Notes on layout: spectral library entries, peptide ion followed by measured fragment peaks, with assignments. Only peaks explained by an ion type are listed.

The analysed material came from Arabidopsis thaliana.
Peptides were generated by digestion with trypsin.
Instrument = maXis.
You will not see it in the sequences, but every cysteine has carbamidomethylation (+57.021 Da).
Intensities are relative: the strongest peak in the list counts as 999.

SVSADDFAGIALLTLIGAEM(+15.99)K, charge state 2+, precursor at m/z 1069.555
327.167[82] b4-H2O+
423.189[171] y3+
487.248[137] y5-CH4SO+
551.247[999] y5+
557.220[188] b6-H2O+
575.230[99] b6+
664.332[553] y6+
704.279[177] b7-H2O+
722.300[150] b7+
777.412[290] y7+
793.334[220] b8+
878.460[435] y8+
945.423[168] b10-H2O+
963.436[498] b10+
991.556[313] y9+
1034.486[213] b11+
1104.638[149] y10+
1175.669[252] y11+
1242.636[225] b13-H2O+
1260.622[117] b13+
1343.673[116] b14-H2O+
1345.774[735] y13+
1361.694[87] b14+
1416.808[350] y14+
1563.875[80] y15+
1587.871[155] b16+
Probability: 0.99

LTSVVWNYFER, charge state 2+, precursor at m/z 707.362
215.140[195] b2+
284.157[189] b3-H2O+
383.226[180] b4-H2O+
451.224[106] y3+
614.288[183] y4+
711.307[113] y5-NH3+
728.335[173] y5+
914.415[999] y6+
1013.477[255] y7+
1112.540[108] y8+
1199.595[141] y9+
Probability: 0.99